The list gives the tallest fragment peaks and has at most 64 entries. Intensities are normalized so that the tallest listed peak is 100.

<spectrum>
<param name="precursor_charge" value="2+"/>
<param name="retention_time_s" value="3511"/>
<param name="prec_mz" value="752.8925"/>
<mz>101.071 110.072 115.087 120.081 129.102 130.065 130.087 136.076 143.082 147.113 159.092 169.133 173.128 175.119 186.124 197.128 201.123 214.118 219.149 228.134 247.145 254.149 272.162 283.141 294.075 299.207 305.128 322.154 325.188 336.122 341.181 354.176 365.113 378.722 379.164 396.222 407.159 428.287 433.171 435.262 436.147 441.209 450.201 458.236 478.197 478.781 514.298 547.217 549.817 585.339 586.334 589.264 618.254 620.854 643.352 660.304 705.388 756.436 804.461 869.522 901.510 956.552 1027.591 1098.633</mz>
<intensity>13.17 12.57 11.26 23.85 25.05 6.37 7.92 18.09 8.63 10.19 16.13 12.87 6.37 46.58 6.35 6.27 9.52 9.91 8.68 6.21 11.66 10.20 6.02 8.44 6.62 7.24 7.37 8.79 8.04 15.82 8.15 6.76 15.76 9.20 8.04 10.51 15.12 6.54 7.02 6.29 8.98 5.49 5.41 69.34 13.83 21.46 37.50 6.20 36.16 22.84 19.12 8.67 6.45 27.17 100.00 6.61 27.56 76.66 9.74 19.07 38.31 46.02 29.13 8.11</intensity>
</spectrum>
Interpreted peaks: 175.119 y1, 458.236 y4, 586.334 y5, 643.352 y6, 756.436 y7, 378.722 y7++, 869.522 y8, 435.262 y8++, 956.552 y9, 478.781 y9++, 1027.591 y10, 514.298 y10++, 1098.633 y11, 549.817 y11++, 585.339 y12++, 620.854 y13++, 336.122 b3, 407.159 b4, 478.197 b5, 441.209 y4-NH3, 618.254 b7-H2O, 379.164 a4, 450.201 a5, 115.087 int(AA-CO), 143.082 int(AA), 173.128 int(SI-CO), 186.124 int(GK), 201.123 int(SI), 214.118 int(AAA), 254.149 int(ASI-H2O), 272.162 int(ASI), 294.075 int(C[Trioxidation]AA), 299.207 int(LGK), 365.113 int(C[Trioxidation]AAA)
Putative peptide: LC[Trioxidation]AAAASILGKPADR (90%)
Elemental formula: C62H109N19O22S
Monoisotopic mass: 1503.7715 Da
Share of listed intensity explained: 68%
Bond coverage: 11 of 14
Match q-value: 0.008
Precursor neutral mass: 1503.770 Da

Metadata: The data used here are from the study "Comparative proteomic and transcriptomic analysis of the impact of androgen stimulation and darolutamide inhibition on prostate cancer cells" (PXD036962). The sample analysed here came from Homo sapiens. Sample details: strain: VCaP; material: prostate cancer cell line. The enzyme used for digestion was trypsin. Acquisition: HCD on Q Exactive Plus.